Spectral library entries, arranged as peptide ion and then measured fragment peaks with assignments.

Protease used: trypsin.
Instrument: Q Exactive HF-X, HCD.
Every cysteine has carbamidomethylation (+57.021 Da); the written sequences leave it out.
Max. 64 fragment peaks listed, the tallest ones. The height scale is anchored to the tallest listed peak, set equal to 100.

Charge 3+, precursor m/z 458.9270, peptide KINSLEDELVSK
101.073:7, 102.057:20 (imm(E)), 120.083:5, 129.104:30 (y1-H2O+), 130.088:9 (y1-NH3+)
136.078:40, 143.120:9, 147.115:22 (y1+), 161.094:8, 171.151:13
173.131:15, 178.056:16, 187.146:11, 189.089:14, 199.183:20
201.125:7, 204.137:21, 215.142:16 (y4-NH3++), 217.085:6, 221.645:9
234.148:24 (y2+), 237.126:100, 243.137:7, 245.080:10, 249.163:6
251.106:11, 260.200:5, 265.122:24, 278.118:5, 278.159:5
299.691:11, 301.191:20, 317.223:5, 333.218:14 (y3+), 334.180:10
358.165:7 (int(LED)), 374.245:14, 425.256:11 (b4-H2O+), 426.240:5 (b4-NH3+), 443.267:19 (b4+)
444.278:5, 446.304:10 (y4+), 537.311:18, 538.313:26, 555.267:7
556.353:9 (b5+), 575.351:6 (y5+), 585.333:5, 598.379:5, 622.364:9
628.413:9, 650.396:19, 651.398:45, 656.368:5, 676.349:6
690.375:16 (y6+), 704.413:5, 716.429:6, 718.425:10, 721.433:6
736.459:6, 801.408:5 (y7-H2O+), 814.468:6, 819.420:12 (y7+)
Chance of being right: 0.99

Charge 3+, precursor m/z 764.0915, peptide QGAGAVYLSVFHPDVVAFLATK
101.073:14 (a1+), 110.073:40 (imm(H)), 120.083:25 (imm(F)), 129.104:12 (y1-H2O+), 130.088:6 (y1-NH3+)
136.078:13 (imm(Y)), 147.115:19 (y1+), 158.094:7 (a2+), 168.079:9 (b2-H2O+), 169.063:7 (b2-NH3+)
185.131:8 (int(LA)), 186.090:25 (b2+), 230.153:7 (y2-H2O+), 239.117:6 (b3-H2O+), 240.100:19 (b3-NH3+)
248.163:28 (y2+), 257.126:29 (b3+), 269.127:14, 285.138:10 (int(FH)), 297.123:76 (b4-NH3+)
300.925:11, 319.202:22 (y3+), 340.166:32, 367.082:8, 367.175:6 (b5-H2O+)
368.161:100 (b5-NH3+), 432.286:10 (y4+), 439.235:20, 445.249:6, 467.232:27 (b6-NH3+)
530.811:7 (y10++), 579.358:6 (y5+), 584.326:6, 590.336:7 (y11-H2O++), 599.346:12 (y11++)
599.841:6, 606.819:7 (b12-H2O++), 629.326:8, 650.392:8 (y6+), 672.876:6 (y12++)
722.414:8 (y13++), 747.398:14, 752.080:6, 758.088:63 (precursor-H2O+++), 758.419:99 (precursor-NH3+++)
765.929:30 (y14++), 813.452:6, 822.476:28 (y15++), 846.461:6, 847.450:14 (b17-H2O++)
904.006:65 (y16++), 920.971:6 (b18-H2O++), 921.482:8 (b18-NH3++), 928.510:9 (b10-H2O+), 953.539:31 (y17++)
963.554:6 (y9+), 989.555:8, 1017.571:17 (y19++), 1053.588:8, 1060.617:77 (y10+)
1075.569:17 (b11-H2O+), 1082.093:8, 1197.675:19 (y11+), 1344.754:13 (y12+)
Chance of being right: 0.99